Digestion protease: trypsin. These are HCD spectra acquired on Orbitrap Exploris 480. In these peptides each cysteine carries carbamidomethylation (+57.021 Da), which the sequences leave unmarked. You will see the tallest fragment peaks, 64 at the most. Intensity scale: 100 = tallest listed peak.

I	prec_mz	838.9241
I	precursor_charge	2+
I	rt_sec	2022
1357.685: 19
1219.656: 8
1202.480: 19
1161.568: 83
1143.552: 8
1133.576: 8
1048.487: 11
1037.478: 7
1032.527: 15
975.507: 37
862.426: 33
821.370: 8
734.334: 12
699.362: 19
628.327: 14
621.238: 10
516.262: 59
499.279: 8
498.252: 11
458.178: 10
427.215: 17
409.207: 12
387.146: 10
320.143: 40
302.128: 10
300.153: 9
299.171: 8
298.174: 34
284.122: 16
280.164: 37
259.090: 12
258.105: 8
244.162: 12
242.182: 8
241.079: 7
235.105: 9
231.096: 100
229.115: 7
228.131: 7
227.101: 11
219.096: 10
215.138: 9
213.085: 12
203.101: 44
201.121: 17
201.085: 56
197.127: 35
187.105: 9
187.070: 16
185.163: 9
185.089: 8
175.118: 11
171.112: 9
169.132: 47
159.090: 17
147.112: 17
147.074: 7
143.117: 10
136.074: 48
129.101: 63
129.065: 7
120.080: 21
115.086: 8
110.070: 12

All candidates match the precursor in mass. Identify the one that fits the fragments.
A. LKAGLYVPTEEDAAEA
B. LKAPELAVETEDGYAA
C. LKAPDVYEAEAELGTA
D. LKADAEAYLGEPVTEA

Option D.

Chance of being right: 0.99
Explained peaks: y2 at 219.096, y3 at 320.143, y5 at 516.262, b2 at 242.182, b5 at 499.279, b6 at 628.327, b7 at 699.362, b8 at 862.426, b9 at 975.507, b10 at 1032.527, b11 at 1161.568, b13 at 1357.685, y2-H2O at 201.085, y3-H2O at 302.128, y5-H2O at 498.252, b11-H2O at 1143.552, a11 at 1133.576, int ADA at 258.105, int PVT-H2O at 280.164, int GEP at 284.122, int PVT at 298.174, int LGE at 300.153, int ADAE at 387.146, int EPVT at 427.215, imm Y at 136.074